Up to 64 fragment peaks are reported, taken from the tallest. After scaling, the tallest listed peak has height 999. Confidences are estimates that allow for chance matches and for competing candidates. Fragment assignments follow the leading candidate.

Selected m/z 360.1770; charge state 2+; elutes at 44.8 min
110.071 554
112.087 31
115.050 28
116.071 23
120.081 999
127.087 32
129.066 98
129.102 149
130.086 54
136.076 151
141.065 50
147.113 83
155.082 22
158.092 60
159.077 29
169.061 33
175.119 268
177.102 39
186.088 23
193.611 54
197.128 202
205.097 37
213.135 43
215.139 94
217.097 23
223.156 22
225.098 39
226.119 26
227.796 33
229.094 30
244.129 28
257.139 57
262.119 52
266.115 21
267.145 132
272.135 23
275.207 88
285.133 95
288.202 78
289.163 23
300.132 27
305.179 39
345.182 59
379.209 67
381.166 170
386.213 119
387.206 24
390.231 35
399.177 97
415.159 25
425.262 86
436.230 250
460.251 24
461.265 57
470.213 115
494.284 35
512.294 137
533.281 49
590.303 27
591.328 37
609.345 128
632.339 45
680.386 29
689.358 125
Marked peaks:
y(1) +R: 175.119
y(3) +GF: 379.209
y(4) +G: 436.230
y(5) +P: 533.281
y(5)(2+): 267.145
y(6) +G: 590.303
y(1)-NH3: 158.092
b(2)-H2O: 169.061
b(3)-H2O: 266.115
a(2): 159.077
int(GGF): 262.119
R-NH3 immonium: 112.087
F immonium: 120.081
Match: EGPGGFR
Confidence: 0.99
Modifications: none
Monoisotopic mass: 718.3398 Da
Mass error: -0.5 ppm
Cleavages seen: 5 of 6
Neutral mass: 718.339 Da
Probable co-eluting peptide: HFNAPSHIR (3+), giving b(2) 285.133, y(2) 288.202, b(3) 399.177, y(3) 425.262, b(4) 470.213, y(4) 512.294, y(5) 609.345, y(6) 680.386

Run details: The specimen is from Mus musculus. The protease here was trypsin. Instrument and fragmentation method: Orbitrap Exploris 480, HCD.